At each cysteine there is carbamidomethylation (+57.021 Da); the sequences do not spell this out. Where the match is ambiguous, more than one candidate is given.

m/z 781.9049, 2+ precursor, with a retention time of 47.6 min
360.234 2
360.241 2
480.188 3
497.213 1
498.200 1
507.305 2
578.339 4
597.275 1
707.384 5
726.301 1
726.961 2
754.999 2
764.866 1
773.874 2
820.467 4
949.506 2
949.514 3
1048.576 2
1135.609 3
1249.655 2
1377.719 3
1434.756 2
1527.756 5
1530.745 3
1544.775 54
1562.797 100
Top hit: QGQNSVEIEAFGKR
P(correct): 99%
Modified residues: none; Chemical formula: C66H107N21O23; Calculated monoisotopic mass: 1561.7849 Da; Error: +6.6 ppm; Backbone bonds with an ion: 11 of 13; Termini: one end was not made by the enzyme
Ion assignments:
- y3, 360.234
- b5-H2O, 497.213
- b5-NH3, 498.200
- y4, 507.305
- y5, 578.339
- y6, 707.384
- b7-NH3, 726.301
- y7, 820.467
- y8, 949.514
- y9, 1048.576
- y10, 1135.609
- y11, 1249.655
- y12, 1377.719
- y13, 1434.756
- p, 1562.797

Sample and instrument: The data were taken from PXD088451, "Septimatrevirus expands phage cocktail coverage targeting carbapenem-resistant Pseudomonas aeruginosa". Cleavage enzyme: trypsin. Instrument = timsTOF HT.